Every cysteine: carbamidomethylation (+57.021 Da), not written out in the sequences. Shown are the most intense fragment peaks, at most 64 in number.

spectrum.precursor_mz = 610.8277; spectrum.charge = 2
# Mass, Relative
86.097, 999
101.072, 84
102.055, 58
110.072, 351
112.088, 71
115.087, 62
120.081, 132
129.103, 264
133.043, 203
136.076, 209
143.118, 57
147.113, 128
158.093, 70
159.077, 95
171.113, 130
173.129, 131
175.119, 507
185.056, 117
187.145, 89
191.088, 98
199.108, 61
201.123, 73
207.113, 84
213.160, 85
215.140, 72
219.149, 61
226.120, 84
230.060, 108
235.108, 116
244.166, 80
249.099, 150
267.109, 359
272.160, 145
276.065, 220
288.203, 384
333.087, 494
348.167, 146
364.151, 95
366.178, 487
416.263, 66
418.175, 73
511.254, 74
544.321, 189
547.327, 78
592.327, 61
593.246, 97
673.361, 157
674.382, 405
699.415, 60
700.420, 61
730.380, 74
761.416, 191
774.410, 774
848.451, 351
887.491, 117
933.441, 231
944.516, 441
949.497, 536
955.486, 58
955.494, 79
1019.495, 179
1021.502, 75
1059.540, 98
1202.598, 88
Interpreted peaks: 175.119 is y1 +R; 288.203 is y2 +L; 674.382 is y6; 761.416 is y7 +S; 848.451 is y8 +S; 949.497 is y9 +T; 159.077 is b2 +TG; 272.160 is b3 +I; 933.441 is b10; 158.093 is y1-NH3; 244.166 is a3; 86.097 is immonium L/I; 112.088 is immonium R-NH3
Candidates, best first:
* TGITSSPSTTLR, almost certain, 99%
Mods: none; Precursor mass error: +0.0 ppm; Intensity explained: 35%

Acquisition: The sample was sourced from Streptomyces rimosus subsp. rimosus. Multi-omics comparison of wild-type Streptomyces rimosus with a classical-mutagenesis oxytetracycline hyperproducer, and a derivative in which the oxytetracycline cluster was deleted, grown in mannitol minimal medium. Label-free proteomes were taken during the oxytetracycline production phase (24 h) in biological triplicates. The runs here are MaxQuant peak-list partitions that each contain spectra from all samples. Sample details: material: cells. Digestion was done with trypsin. Acquisition instrument: Q Exactive HF. The peak lists were processed by MaxQuant, which moves fragments of known charge to their 1+ m/z.